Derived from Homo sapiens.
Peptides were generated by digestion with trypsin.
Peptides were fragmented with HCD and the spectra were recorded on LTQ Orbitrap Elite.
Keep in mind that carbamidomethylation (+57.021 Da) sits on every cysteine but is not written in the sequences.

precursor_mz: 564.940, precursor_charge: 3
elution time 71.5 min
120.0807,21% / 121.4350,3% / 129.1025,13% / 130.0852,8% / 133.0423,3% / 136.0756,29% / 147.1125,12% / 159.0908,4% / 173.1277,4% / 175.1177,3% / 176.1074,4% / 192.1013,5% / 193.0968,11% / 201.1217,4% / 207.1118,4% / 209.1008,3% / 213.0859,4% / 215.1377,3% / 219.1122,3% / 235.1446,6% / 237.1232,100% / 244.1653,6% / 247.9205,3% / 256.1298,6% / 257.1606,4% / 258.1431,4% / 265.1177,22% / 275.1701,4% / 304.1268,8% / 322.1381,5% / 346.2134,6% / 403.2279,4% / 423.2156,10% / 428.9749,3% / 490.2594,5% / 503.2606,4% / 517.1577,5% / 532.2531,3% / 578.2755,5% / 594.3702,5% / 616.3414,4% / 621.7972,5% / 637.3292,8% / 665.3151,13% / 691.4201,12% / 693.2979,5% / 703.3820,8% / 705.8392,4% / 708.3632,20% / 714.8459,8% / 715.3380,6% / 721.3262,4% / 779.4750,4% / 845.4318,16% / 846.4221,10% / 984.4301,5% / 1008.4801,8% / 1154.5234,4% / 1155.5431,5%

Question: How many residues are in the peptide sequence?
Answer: Number of residues: 15.

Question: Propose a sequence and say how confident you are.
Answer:
1. TYVSSFYHAFSGAQK (confidence 99%)

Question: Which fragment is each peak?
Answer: 120.0807 imm F | 129.1025 y_1-H2O | 130.0852 y_1-NH3 | 136.0756 imm Y | 147.1125 y_1 | 209.1008 internal HA | 219.1122 internal AF | 237.1232 a_2 | 257.1606 y_2-H2O | 258.1431 y_2-NH3 | 265.1177 b_2 | 275.1701 y_2 | 304.1268 internal SSF-H2O | 322.1381 internal SSF | 403.2279 y_4 | 423.2156 y_8 2+ | 490.2594 y_5 | 578.2755 y_10 2+ | 621.7972 y_11 2+ | 637.3292 y_6 | 665.3151 y_12 2+ | 705.8392 y_13-H2O 2+ | 708.3632 y_7 | 714.8459 y_13 2+ | 845.4318 y_8 | 1008.4801 y_9 | 1155.5431 y_10

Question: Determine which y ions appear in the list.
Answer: y1, y2, y4, y5, y6, y7, y8, y9, y10, y11, y12 and y13.

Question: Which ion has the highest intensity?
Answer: Peak at m/z 237.1232, assigned a_2: the first 2 residues (TY), charge 1+, minus CO.